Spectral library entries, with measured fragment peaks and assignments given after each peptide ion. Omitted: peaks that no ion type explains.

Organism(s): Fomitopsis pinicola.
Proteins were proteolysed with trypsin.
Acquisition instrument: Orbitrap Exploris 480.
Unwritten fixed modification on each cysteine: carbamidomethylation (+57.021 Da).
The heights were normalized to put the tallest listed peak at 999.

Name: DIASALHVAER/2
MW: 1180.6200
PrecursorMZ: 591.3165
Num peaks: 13
175.119 263 y1
201.123 999 a2
229.119 433 b2
300.159 124 b3
306.168 103 y5 2+
441.739 122 y8 2+
474.266 163 y4
477.255 172 y9 2+
611.326 298 y5
724.403 180 y6
795.436 146 y7
882.480 403 y8
953.514 528 y9
Match confidence: 0.99

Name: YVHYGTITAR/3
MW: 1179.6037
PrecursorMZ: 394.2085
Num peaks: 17
136.076 718 Imm-Y
158.093 137 y1-NH3
165.100 46 y3-H2O 2+
175.119 410 y1
229.127 75 y2-NH3
235.144 91 a2
246.156 233 y2
330.178 46 y3-NH3
347.205 999 y3
400.198 312 b3
460.287 139 y4
544.311 99 y5-NH3
618.353 88 y6
703.318 116 b6-H2O
721.328 103 b6
763.414 50 y7-H2O
781.418 78 y7
Match confidence: 0.99